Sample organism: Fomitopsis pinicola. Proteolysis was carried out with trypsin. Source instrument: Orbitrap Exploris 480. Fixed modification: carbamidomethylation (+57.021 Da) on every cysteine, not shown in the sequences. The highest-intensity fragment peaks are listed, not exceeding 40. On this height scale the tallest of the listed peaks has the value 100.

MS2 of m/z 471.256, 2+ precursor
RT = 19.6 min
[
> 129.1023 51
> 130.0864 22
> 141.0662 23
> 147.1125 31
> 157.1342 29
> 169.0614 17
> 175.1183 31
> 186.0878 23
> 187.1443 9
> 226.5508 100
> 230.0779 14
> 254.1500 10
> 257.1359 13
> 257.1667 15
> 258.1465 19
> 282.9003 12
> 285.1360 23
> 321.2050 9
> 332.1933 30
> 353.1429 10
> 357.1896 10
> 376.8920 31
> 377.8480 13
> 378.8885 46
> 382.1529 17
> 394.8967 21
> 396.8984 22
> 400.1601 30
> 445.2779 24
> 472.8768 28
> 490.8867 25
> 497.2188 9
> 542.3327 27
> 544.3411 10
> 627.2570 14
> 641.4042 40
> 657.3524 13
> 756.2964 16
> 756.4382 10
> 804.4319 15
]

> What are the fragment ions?
y1 147.1125; y4 445.2779; y5 544.3411; y6 641.4042; y6^2 321.2050; y7 756.4382; b2 186.0878; y1-H2O 129.1023; y1-NH3 130.0864; y2-NH3 258.1465; b2-NH3 169.0614; internal PVG 254.1500

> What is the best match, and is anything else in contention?
ANDPVGLQK (high)
Looks chimeric with: HFDPIGQK [z=2] - b2 285.1360; y3 332.1933; b3 400.1601; b4 497.2188; y5 542.3327; y7 804.4319